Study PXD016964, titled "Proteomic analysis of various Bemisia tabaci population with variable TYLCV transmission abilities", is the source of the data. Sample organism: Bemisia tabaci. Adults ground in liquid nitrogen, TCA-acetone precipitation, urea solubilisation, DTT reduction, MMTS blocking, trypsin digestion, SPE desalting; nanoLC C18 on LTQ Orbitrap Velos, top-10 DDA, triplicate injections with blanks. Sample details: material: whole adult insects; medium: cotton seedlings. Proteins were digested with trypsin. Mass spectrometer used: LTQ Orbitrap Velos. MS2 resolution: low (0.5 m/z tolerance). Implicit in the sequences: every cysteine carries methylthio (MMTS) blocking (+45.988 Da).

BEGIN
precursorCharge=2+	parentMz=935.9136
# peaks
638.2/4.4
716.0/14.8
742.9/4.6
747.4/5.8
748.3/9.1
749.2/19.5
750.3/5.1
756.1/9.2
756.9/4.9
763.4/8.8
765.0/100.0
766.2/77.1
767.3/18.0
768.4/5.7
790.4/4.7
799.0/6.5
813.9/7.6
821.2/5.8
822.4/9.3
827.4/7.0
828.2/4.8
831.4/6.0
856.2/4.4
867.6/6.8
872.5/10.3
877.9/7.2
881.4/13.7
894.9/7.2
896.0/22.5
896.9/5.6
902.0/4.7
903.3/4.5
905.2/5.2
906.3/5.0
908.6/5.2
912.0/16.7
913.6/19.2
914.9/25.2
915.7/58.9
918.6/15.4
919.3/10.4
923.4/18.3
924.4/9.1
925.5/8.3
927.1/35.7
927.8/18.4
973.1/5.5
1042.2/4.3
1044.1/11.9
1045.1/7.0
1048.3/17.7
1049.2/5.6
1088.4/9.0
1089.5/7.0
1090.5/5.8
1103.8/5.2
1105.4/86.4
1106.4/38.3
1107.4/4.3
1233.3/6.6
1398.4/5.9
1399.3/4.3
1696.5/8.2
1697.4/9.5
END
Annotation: 765.0 is y12^2+, 1105.4 is b9, 766.2 is y6, 1106.4 is b9 13C, 927.1 is prec-H2O^2+, 749.2 is y6-NH3, 927.8 is prec-NH3^2+, 767.3 is y6 13C, 881.4 is y7, 1044.1 is y8, 1697.4 is b14 13C, 822.4 is y13^2+, 748.3 is y6-H2O, 1088.4 is b9-NH3, 1696.5 is b14, 827.4 is b7, 1089.5 is b9-NH3 13C, 1045.1 is y8 13C, 1233.3 is b10, 1398.4 is y11-NH3, 750.3 is y6-NH3 13C, 828.2 is b7 13C, 638.2 is y5, 1399.3 is y11-NH3 13C
Putative peptide: LNDITNRYDQCQGER
How sure: 99%
Modifications: only the fixed ones
Error: +1.5 ppm
Bond coverage: 7 of 14
Protein match: Lamin (BEMITA_LOCUS12440, A0A9P0F6I9)
Protein positions: 160-174
Species: Bemisia tabaci
Precursor neutral mass: 1869.813 Da
Order taken from the database: L1-N2, I4-R7, C11-E14